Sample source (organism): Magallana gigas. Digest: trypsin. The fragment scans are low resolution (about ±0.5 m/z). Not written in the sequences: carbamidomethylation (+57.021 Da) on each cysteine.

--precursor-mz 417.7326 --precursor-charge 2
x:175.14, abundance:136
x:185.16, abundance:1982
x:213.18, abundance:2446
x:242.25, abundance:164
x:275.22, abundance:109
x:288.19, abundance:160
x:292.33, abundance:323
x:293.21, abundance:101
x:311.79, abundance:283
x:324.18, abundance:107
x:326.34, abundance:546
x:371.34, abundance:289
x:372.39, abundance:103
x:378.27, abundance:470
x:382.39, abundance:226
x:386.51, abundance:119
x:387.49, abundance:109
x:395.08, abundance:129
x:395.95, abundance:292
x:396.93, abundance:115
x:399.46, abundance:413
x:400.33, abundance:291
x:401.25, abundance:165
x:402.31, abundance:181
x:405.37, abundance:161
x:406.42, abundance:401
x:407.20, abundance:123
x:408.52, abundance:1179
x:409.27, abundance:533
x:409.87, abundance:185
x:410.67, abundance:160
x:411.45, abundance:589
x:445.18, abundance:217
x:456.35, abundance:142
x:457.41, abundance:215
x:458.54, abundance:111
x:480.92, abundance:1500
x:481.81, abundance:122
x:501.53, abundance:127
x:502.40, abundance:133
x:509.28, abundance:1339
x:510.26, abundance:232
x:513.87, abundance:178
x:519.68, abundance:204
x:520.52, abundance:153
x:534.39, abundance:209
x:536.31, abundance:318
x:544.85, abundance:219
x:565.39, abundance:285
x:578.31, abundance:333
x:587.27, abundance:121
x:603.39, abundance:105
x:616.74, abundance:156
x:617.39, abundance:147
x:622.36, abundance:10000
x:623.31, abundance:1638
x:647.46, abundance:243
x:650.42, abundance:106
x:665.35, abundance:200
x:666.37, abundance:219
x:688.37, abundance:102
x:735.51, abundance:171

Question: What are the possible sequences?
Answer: VILMACK, probability 99%

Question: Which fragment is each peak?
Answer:
y5: 622.36
b2: 213.18
a2: 185.16
y5+i: 623.31
y4: 509.28
prec-18^2: 408.52
b3: 326.34
y3: 378.27
y5^2: 311.79
y4+i: 510.26
b4: 457.41

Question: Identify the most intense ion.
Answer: m/z 622.36 is labelled y5, which refers to the last 5 residues (LMACK), charge 1+.

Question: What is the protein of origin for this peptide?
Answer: protein-tyrosine-phosphatase (A0A8W8MWQ6), residues 133 to 139 (shared; other genes: 3).